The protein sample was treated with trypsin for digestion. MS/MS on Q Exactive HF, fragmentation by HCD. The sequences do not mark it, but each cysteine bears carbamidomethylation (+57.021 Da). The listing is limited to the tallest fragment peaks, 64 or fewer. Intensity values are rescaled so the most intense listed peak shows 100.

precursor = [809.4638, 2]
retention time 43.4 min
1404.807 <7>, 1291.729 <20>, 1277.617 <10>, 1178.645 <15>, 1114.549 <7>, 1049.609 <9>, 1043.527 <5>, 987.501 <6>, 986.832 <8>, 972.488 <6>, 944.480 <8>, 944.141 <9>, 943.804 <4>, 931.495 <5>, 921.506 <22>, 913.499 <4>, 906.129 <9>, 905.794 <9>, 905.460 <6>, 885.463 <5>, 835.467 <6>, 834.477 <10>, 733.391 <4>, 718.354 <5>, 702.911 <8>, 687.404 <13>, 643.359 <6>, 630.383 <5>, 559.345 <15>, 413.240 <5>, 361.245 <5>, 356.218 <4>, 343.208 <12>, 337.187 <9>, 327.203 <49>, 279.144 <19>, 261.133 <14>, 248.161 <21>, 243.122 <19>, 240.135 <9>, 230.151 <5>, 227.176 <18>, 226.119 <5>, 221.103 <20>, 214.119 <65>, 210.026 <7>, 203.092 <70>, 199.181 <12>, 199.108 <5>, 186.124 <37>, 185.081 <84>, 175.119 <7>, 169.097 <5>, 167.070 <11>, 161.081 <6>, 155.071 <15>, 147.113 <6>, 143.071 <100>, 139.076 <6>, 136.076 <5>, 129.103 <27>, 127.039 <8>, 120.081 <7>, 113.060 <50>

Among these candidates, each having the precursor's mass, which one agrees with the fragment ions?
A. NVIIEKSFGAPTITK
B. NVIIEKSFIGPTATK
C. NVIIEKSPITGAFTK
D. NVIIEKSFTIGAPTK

Best fit: A
Ion types: b and y; matched: 15 for A, 12 for B, 11 for C and 12 for D.

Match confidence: 0.99
Fragment ions:
* 214.119 = b2
* 327.203 = b3
* 186.124 = a2
* 129.103 = y1-H2O
* 921.506 = y9
* 248.161 = y2
* 1291.729 = y12
* 1178.645 = y11
* 559.345 = y5
* 687.404 = y7
* 834.477 = y8
* 1049.609 = y10
* 702.911 = y13^2
* 1404.807 = y13
* 120.081 = imm. F
* 147.113 = y1
* 226.119 = internal GAP
* 630.383 = y6
* 361.245 = y3
* 230.151 = y2-H2O
* 413.240 = internal PTIT
* 356.218 = internal IIE